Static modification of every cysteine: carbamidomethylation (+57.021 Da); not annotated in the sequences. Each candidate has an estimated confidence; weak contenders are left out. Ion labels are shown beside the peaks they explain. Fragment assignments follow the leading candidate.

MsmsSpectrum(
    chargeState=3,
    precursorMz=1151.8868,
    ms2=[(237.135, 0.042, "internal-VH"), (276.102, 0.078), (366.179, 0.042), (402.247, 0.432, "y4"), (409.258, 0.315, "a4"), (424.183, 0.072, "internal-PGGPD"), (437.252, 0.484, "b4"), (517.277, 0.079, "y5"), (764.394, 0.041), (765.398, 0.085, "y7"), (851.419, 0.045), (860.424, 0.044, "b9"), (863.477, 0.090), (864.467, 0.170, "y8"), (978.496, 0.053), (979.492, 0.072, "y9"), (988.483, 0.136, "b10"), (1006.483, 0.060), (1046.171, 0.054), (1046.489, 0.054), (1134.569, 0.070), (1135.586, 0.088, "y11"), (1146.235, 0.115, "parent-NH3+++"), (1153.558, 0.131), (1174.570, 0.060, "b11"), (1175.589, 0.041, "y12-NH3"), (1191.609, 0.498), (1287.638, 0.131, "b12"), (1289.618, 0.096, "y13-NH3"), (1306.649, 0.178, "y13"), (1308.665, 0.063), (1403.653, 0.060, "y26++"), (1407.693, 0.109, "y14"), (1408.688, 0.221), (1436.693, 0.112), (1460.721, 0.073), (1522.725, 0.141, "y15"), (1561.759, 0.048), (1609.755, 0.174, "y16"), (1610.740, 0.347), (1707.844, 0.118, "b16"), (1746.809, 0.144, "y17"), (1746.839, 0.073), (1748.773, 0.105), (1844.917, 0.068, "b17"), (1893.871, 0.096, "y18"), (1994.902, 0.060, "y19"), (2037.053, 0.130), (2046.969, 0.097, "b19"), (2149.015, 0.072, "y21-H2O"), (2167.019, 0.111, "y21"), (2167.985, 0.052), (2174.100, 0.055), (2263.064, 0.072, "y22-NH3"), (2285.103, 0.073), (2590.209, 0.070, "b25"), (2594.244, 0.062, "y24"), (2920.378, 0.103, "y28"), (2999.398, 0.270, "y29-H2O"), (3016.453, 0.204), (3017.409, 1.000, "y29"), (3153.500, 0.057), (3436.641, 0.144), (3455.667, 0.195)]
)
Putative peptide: VTVHPGGPDQWITATFHSDTNGGVDVTFN[Deamidated]GAVR 99%
Formula: C152H225N43O50; Calculated mass: 3452.6385 Da; Matched intensity: 63%; Bonds covered: 20 of 32; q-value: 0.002; Protein: Uncharacterized protein (SRIMR7_42235, A0ABY3ZF05); Location: 115-147; Taxon: Streptomyces rimosus; Measured neutral mass: 3452.639 Da; Residues whose order the peaks leave open: V1-H4, P8-D9, T13-A14, N21-G22, G23-V24, T27-F28, G30-R33

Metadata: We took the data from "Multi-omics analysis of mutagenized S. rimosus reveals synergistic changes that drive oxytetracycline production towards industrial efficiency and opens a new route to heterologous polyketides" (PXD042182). The sample was prepared from Streptomyces rimosus subsp. rimosus. Conditions of this sample: material: cells. The protease used was trypsin. Mass spectrometer: Q Exactive HF. The peak lists were processed by MaxQuant, which moves fragments of known charge to their 1+ m/z.